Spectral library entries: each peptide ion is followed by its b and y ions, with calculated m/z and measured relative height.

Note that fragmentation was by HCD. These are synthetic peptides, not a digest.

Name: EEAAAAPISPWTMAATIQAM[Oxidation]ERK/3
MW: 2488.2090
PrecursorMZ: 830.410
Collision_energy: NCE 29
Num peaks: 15
147.113 14 y1
259.092 18 b2
330.130 29 b3
401.167 18 b4
472.204 15 b5
778.388 7 y6
825.411 51 y14²⁺
868.927 30 y15²⁺
973.995 100 y17²⁺
992.519 11 y8
1009.514 46 y18²⁺
1063.556 12 y9
1123.542 16 b11
1265.634 13 y11
1649.814 9 y14

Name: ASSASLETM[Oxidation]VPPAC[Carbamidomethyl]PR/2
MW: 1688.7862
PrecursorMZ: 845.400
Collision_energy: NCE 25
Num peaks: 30
159.076 1 b2
175.119 1 y1
246.108 1 b3
272.172 8 y2
317.146 1 b4
404.178 1 b5
432.202 11 y3
472.228 1 y8²⁺
503.239 1 y4
517.262 2 b6
522.752 1 y9²⁺
600.292 7 y5
643.815 1 y11²⁺
646.304 4 b7
687.331 1 y12²⁺
697.345 100 y6
722.850 1 y13²⁺
747.352 3 b8
766.366 1 y14²⁺
796.413 14 y7
894.387 7 b9
943.449 8 y8
993.456 19 b10
1044.496 19 y9
1090.509 2 b11
1173.539 16 y10
1258.598 3 b13
1286.623 5 y11
1373.655 5 y12
1418.629 1 b14

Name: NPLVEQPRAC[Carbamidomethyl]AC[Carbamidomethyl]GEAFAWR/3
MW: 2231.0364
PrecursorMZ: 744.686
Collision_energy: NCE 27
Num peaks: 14
175.119 2 y1
212.103 8 b2
325.187 17 b3
424.255 7 b4
553.298 2 b5
650.341 4 y5
776.351 46 y13²⁺
836.405 4 y7
840.380 25 y14²⁺
904.901 85 y15²⁺
936.430 2 b17²⁺
954.436 100 y16²⁺
1010.978 35 y17²⁺
1059.504 2 y18²⁺